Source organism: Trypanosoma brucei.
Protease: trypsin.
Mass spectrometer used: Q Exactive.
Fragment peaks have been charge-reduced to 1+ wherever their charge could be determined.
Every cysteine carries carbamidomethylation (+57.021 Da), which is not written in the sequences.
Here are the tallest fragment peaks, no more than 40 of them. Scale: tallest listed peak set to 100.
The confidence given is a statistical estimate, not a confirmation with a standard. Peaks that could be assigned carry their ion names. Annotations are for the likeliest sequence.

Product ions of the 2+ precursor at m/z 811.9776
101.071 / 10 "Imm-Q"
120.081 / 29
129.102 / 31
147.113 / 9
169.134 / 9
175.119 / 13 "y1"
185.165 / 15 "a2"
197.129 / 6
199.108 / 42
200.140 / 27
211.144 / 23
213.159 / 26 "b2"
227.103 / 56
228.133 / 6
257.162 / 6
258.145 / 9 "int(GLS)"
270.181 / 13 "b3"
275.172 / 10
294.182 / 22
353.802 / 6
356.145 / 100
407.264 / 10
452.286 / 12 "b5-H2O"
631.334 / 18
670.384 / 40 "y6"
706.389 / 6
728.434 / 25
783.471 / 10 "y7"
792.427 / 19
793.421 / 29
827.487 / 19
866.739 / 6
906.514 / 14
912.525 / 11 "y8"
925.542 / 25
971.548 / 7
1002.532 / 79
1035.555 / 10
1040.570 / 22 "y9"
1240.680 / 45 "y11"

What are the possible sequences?
VIGLSLQELPVDALR - secure

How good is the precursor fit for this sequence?
From the calculated m/z, 811.9774, an error of +0.2 ppm follows.

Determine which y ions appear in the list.
y1, y6, y7, y8, y9 and y11.

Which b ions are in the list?
b2 and b3.